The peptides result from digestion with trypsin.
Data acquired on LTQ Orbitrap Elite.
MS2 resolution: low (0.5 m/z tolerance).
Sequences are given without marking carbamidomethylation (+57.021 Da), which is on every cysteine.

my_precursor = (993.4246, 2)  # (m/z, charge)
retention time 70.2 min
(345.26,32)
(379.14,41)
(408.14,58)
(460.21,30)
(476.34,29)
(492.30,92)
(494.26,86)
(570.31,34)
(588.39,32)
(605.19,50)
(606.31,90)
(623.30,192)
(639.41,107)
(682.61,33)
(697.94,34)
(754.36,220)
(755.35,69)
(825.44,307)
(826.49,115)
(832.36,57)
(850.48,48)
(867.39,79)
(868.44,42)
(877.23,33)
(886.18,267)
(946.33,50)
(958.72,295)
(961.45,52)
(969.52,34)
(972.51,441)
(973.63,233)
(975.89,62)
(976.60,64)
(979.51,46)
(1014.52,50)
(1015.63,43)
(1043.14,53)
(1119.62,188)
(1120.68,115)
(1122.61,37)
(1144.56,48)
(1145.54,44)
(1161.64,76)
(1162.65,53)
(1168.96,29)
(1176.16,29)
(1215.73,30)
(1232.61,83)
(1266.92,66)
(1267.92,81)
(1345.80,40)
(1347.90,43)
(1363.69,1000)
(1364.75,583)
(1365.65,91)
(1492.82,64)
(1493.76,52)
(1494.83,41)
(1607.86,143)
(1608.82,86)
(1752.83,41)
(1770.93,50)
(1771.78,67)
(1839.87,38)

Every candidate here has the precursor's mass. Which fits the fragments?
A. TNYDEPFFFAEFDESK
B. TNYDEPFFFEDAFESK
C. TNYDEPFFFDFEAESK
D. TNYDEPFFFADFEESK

D, sequence TNYDEPFFFADFEESK. The counts of b and y ions that match are 20 for A, 18 for B, 18 for C and 24 for D.

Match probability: 99%
Peak labels: 492.30: y4; 639.41: y5; 754.36: y6; 825.44: y7; 972.51: y8; 1119.62: y9; 1363.69: y11; 682.61: y11^2; 1492.82: y12; 1607.86: y13; 1770.93: y14; 886.18: y14^2; 379.14: b3; 494.26: b4; 623.30: b5; 867.39: b7; 1014.52: b8; 1161.64: b9; 1232.61: b10; 1839.87: b15; 345.26: y3-H2O; 1345.80: y11-H2O; 476.34: b4-H2O; 605.19: b5-H2O; 606.31: b5-NH3; 850.48: b7-NH3; 1144.56: b9-NH3; 755.35: y6 isotope; 826.49: y7 isotope; 868.44: b7 isotope; 973.63: y8 isotope; 1120.68: y9 isotope; 1145.54: b9-NH3 isotope; 1162.65: b9 isotope; 1364.75: y11 isotope; 1493.76: y12 isotope; 1608.82: y13 isotope; 1771.78: y14 isotope